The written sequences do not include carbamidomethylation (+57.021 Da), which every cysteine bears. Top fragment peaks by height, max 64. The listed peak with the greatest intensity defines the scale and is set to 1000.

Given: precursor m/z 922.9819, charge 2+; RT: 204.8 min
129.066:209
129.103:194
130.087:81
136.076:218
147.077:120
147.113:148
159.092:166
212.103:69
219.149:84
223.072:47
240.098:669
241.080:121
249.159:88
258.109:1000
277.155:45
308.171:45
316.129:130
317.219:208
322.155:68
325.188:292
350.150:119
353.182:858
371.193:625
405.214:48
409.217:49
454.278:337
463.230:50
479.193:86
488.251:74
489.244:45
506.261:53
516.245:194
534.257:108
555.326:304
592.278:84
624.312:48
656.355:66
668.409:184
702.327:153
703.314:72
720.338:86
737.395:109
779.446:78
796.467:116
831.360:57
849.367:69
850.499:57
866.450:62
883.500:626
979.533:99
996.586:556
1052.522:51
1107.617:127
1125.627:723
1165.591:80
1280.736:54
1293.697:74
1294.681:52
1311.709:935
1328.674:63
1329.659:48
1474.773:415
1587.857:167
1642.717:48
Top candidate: EQLYWELSQLTHGIK
Certainty: 0.99
Modified residues: none
Chemical formula: C85H129N21O25
Calculated monoisotopic mass: 1843.9468 Da
Share of listed intensity explained: 86%
Backbone bonds with an ion: 12 of 14
Source protein: Mucin-16 (MUC16, Q8WXI7)
Protein positions: 12941-12955
Protein's organism: Homo sapiens
Neutral mass: 1843.949 Da
Annotation:
129.10,y1-H2O
130.09,y1-NH3
136.08,immonium Y
147.11,y1
159.09,immonium W
240.10,b2-H2O
241.08,b2-NH3
249.16,int LY-CO
258.11,b2
277.16,int LY
308.17,int HGI
316.13,int WE
317.22,y3
322.16,int YW-CO
350.15,int YW
353.18,b3-H2O
371.19,b3
405.21,int QLY
409.22,int LTHG
454.28,y4
479.19,int YWE
506.26,a4
516.25,b4-H2O
534.26,b4
555.33,y5
592.28,int LYWE
656.36,y11++
668.41,y6
702.33,b5-H2O
703.31,b5-NH3
720.34,b5
779.45,y7-NH3
796.47,y7
831.36,b6-H2O
883.50,y8
996.59,y9
1107.62,y10-H2O
1125.63,y10
1293.70,y11-H2O
1294.68,y11-NH3
1311.71,y11
1474.77,y12
1587.86,y13

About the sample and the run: Sample: Homo sapiens. Experimental condition: material: high-grade serous ovarian tumour tissue; clinical group: high-grade serous ovarian cancer. The proteins were cleaved with trypsin. Fragmentation type: HCD.